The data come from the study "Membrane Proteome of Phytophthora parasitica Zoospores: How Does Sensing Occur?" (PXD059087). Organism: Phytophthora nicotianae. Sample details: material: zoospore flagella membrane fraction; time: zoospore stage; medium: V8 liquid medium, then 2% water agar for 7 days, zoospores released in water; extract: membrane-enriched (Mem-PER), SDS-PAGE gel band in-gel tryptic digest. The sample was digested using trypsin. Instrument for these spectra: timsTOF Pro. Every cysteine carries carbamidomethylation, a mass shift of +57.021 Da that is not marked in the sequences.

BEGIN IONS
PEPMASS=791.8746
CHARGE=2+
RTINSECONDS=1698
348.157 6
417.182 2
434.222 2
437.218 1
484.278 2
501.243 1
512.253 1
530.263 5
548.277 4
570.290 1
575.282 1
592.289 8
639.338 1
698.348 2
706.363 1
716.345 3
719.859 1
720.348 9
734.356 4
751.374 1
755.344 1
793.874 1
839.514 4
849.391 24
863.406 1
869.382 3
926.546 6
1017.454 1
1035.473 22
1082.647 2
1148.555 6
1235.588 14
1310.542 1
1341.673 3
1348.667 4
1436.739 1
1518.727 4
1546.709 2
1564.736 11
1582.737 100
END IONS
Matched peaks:
434.222: y3 +CVR
592.289: y5 +GT
720.348: y6 +Q
849.391: y7 +Q(+0.98)
1035.473: y8 +W
1148.555: y9 +L
1235.588: y10 +S
1348.667: y11 +L
348.157: b3 +M(+15.99)SL
548.277: b5 +SL
734.356: b6 +W
863.406: b7 +Q(+0.98)
1017.454: y8-H2O
417.182: b4-H2O
484.278: b5-CH4SO
530.263: b5-H2O
716.345: b6-H2O
706.363: a6
1582.737: precursor
Sequence: M(+15.99)SLSLWQ(+0.98)QGTCVR (0.99)
Molecular formula: C66H107N19O22S2
Theoretical neutral mass: 1581.7279 Da
Precursor error: +4.2 ppm
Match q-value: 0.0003